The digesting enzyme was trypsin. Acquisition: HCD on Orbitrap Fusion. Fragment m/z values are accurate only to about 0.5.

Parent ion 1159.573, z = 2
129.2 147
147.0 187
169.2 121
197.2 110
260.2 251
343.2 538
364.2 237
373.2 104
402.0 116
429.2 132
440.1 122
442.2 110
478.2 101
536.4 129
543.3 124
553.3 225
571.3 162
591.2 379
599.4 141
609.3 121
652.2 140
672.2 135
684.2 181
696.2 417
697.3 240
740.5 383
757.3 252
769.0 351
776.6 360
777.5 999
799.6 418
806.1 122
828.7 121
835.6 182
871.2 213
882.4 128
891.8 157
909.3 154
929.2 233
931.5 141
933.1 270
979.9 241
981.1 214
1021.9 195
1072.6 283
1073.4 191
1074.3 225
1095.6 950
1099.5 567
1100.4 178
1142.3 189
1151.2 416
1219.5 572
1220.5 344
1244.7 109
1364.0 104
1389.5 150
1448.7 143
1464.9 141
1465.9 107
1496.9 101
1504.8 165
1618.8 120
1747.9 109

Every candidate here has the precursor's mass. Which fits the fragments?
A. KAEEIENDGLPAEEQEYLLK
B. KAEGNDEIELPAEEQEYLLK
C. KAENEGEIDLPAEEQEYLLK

A fits best. b and y ions matched in the spectrum: 14 for A, 8 for B and 9 for C.

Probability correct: 0.99
Explained peaks: 129.2 y1-H2O | 147.0 y1 | 260.2 y2 | 373.2 y3 | 440.1 b4-H2O | 536.4 y4 | 543.3 a5 | 553.3 b5-H2O | 571.3 b5 | 672.2 a6 | 929.2 b8 | 1095.6 y19++ | 1099.5 b10 | 1100.4 b10 M+1 | 1219.5 y10 | 1220.5 y10 M+1 | 1389.5 y12 | 1504.8 y13 | 1618.8 y14 | 1747.9 y15